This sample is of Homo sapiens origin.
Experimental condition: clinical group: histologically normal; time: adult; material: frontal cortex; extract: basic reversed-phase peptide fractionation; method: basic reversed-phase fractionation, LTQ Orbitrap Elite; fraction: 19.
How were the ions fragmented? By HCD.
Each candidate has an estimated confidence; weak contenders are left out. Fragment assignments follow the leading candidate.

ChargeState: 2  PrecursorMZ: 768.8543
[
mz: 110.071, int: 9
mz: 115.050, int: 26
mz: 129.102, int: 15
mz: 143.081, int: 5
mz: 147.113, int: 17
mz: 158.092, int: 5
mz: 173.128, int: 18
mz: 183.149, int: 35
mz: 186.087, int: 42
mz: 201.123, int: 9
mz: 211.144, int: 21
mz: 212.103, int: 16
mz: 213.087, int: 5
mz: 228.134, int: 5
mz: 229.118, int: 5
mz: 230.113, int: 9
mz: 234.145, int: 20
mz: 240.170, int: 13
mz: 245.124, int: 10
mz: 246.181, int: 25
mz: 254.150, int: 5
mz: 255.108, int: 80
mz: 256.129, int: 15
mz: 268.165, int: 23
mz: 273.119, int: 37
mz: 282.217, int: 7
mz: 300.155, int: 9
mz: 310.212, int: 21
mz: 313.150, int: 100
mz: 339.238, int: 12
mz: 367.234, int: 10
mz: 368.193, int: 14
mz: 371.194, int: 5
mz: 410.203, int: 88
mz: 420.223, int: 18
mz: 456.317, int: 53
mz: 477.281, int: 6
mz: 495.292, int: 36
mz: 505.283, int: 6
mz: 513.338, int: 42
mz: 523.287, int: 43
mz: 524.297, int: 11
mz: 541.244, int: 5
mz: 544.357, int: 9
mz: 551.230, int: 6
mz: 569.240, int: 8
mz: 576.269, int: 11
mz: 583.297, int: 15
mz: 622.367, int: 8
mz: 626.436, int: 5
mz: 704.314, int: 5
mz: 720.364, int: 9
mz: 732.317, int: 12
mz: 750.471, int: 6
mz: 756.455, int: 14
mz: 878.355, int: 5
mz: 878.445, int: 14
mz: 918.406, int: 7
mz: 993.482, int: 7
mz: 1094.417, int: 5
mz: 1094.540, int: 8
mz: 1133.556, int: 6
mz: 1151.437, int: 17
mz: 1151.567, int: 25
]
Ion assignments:
147.113 → y1
234.145 → y2
420.223 → y3
115.050 → b1
186.087 → b2
273.119 → b3
129.102 → y1-H2O
255.108 → b3-H2O
368.193 → b4-H2O
158.092 → a2
245.124 → a3
110.071 → imm H
Assignment: (carb)-AASLGTDGTHYWSK, confident
Formula: C67H97N19O23
Share of listed intensity explained: 25%
Backbone bonds with an ion: 6 of 13
Species: Homo sapiens
Measured neutral mass: 1535.694 Da
Residues the ladder does not order: L4-Y11